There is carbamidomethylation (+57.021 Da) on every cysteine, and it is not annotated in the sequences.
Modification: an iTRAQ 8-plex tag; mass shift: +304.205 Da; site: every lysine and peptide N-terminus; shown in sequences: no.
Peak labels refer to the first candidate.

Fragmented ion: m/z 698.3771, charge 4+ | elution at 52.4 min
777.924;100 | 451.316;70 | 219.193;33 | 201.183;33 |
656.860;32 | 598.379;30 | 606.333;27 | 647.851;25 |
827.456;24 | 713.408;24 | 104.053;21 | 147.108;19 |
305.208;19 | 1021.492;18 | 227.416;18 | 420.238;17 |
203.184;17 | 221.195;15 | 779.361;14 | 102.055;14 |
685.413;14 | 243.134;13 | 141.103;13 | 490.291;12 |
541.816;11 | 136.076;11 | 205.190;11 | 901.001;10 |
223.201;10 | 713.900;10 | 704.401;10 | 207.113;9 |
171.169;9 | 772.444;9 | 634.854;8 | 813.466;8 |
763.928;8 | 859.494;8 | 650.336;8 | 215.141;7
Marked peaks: 451.316 is y1 +K | 598.379 is y2 +F | 685.413 is y3 +S | 772.444 is y4 +S | 420.238 is b1 +D | 650.336 is b3 +TE | 541.816 is b4++ +K | 606.333 is b5++ +E | 656.860 is b6++ +T | 713.408 is b7++ +I | 777.924 is b8++ +E | 827.456 is b9++ +V | 901.001 is b10++ +F | 647.851 is b6-H2O++ | 704.401 is b7-H2O++ | 243.134 is internal IE | 102.055 is Imm-E | 104.053 is Imm-M | 305.208 is whole tag
Candidates: {"DTEKETIEVFMSSSFK": "confident, 99%"}
PTMs: only the fixed ones
Chemical formula: C103[13C]21H200N27[15N]3O39S
Theoretical neutral mass: 2789.4925 Da
Error: -4.7 ppm
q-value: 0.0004
Stretches of unproven order: T2-E3, M11-S12

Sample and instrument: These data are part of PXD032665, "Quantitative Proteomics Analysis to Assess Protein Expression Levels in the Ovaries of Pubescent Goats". Taxon: Capra hircus. Digestion enzyme: trypsin. The spectra were recorded on Q Exactive HF.